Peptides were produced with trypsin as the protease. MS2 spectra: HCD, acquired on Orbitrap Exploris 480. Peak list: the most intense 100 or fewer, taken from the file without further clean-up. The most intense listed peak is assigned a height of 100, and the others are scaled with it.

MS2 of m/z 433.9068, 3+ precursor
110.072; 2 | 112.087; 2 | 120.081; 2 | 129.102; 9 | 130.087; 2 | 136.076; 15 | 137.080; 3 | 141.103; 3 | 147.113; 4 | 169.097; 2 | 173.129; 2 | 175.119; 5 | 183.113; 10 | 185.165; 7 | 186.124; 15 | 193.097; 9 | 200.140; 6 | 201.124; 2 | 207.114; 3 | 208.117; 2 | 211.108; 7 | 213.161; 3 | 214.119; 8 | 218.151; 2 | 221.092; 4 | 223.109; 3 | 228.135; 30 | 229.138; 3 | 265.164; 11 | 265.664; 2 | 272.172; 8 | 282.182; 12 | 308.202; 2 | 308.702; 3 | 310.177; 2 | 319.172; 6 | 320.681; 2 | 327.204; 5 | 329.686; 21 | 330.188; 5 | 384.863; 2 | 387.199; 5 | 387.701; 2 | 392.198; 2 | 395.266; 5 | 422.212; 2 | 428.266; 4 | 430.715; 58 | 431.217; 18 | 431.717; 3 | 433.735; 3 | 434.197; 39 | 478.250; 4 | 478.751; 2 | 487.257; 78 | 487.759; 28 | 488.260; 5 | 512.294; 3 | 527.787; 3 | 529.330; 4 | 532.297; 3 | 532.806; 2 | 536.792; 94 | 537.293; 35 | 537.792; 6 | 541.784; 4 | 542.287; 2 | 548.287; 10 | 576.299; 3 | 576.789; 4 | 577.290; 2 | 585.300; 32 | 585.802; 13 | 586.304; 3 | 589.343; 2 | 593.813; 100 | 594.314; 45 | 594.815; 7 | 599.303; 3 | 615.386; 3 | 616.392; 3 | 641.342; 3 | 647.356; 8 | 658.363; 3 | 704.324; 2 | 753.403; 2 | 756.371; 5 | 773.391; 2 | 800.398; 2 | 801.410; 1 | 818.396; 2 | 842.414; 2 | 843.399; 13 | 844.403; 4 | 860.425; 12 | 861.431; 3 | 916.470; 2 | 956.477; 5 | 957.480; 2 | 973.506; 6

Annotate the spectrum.
175.12 -> y1, 272.17 -> y2, 265.16 -> y4++, 658.36 -> y5, 329.69 -> y5++, 773.39 -> y6, 387.20 -> y6++, 860.43 -> y7, 430.72 -> y7++, 973.51 -> y8, 487.26 -> y8++, 536.79 -> y9++, 593.81 -> y10++, 228.14 -> b2, 327.20 -> b3, 512.29 -> y4-NH3, 641.34 -> y5-NH3, 320.68 -> y5-H2O++, 756.37 -> y6-NH3, 842.41 -> y7-H2O, 843.40 -> y7-NH3, 956.48 -> y8-NH3, 478.25 -> y8-H2O++, 527.79 -> y9-H2O++, 585.30 -> y10-NH3++, 211.11 -> b2-NH3, 310.18 -> b3-NH3, 200.14 -> a2, 173.13 -> LS-CO internal, 183.11 -> LS-H2O internal, 185.17 -> VL-CO internal, 186.12 -> NV-CO internal, 201.12 -> LS internal, 213.16 -> VL internal, 214.12 -> NV internal, 112.09 -> Imm-R-NH3, 229.14 -> b2 iso1, 265.66 -> y4++ iso1, 330.19 -> y5++ iso1, 387.70 -> y6++ iso1, 431.22 -> y7++ iso1, 431.72 -> y7++ iso2, 478.75 -> y8-H2O++ iso1, 487.76 -> y8++ iso1, 488.26 -> y8++ iso2, 537.29 -> y9++ iso1, 537.79 -> y9++ iso2, 585.80 -> y10-NH3++ iso1, 586.30 -> y10-NH3++ iso2, 594.31 -> y10++ iso1, 594.82 -> y10++ iso2, 844.40 -> y7-NH3 iso1, 861.43 -> y7 iso1, 957.48 -> y8-NH3 iso1

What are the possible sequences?
INVLSDETRPR [99%]

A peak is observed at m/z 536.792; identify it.
Ion y9++ is the peak at m/z 536.792: the last 9 residues (VLSDETRPR), charge 2+.